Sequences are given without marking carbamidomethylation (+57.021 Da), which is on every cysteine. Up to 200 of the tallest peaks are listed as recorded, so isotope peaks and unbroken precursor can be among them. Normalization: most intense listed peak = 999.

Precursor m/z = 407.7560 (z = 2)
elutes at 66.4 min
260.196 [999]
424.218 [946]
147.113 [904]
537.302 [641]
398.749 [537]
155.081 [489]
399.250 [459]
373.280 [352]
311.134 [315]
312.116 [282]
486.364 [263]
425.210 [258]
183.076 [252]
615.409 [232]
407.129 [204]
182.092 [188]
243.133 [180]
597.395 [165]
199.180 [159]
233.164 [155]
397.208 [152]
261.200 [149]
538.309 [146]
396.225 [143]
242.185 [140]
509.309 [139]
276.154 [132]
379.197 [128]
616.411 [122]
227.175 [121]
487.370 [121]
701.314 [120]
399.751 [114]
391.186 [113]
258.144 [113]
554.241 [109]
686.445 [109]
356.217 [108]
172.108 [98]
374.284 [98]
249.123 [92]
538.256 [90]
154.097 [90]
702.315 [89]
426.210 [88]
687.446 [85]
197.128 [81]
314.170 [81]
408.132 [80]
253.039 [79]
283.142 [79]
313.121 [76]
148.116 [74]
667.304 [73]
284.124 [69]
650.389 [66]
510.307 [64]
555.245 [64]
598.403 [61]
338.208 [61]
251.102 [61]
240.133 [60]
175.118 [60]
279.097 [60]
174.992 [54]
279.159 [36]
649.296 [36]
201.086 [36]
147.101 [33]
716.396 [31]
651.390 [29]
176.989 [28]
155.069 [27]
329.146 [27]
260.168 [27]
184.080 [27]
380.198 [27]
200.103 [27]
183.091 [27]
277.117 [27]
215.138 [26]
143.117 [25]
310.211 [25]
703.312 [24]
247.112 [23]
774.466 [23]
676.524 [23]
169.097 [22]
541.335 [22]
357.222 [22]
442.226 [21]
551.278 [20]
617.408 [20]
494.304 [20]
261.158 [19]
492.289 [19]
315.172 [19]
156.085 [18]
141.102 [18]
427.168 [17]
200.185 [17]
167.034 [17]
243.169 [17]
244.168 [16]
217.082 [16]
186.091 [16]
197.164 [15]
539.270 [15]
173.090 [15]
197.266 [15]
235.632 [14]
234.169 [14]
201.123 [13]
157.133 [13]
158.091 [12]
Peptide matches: {"QAELILK": 0.99}
Calculated mass: 813.4960 Da; Precursor error: +1.8 ppm; Explained intensity: 67%; Protein: Hydrolase (B9G79_16270, A0A1Z3NC06); Residues: 428-434; Measured neutral mass: 813.497 Da; Order not fixed by the main ion series: none
Peaks accounted for:
260.196  y2
424.218  b4-H2O
147.113  y1
537.302  b5-H2O
398.749  prec-H2O^2+
399.250  prec-H2O^2+ 13C
373.280  y3
311.134  b3-H2O
312.116  b3-NH3
486.364  y4
183.076  b2-NH3
615.409  y5
182.092  b2-H2O
243.133  internal-EL
597.395  y5-H2O
199.180  internal-LI-CO
261.200  y2 13C
538.309  b5-H2O 13C
242.185  y2-H2O
616.411  y5 13C
227.175  internal-LI
487.370  y4 13C
399.751  prec-H2O^2+ 13C2
686.445  y6
356.217  internal-ELI
172.108  a2
374.284  y3 13C
687.446  y6 13C
314.170  internal-AEL
313.121  b3-NH3 13C
148.116  y1 13C
650.389  b6-H2O
598.403  y5-H2O 13C
338.208  internal-ELI-H2O
201.086  internal-AE
651.390  b6-H2O 13C
329.146  b3
184.080  b2-NH3 13C
200.103  b2
215.138  internal-EL-CO
357.222  internal-ELI 13C
442.226  b4
315.172  internal-AEL 13C
200.185  internal-LI-CO 13C
243.169  y2-NH3
173.090  internal-AE-CO

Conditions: Experimental condition: organism: Bdellovibrio bacteriovorus; material: cells; extract: whole cell extract; method: Q Exactive, HCD, 120 min gradient. The proteins had been digested by trypsin. Fragmented using HCD.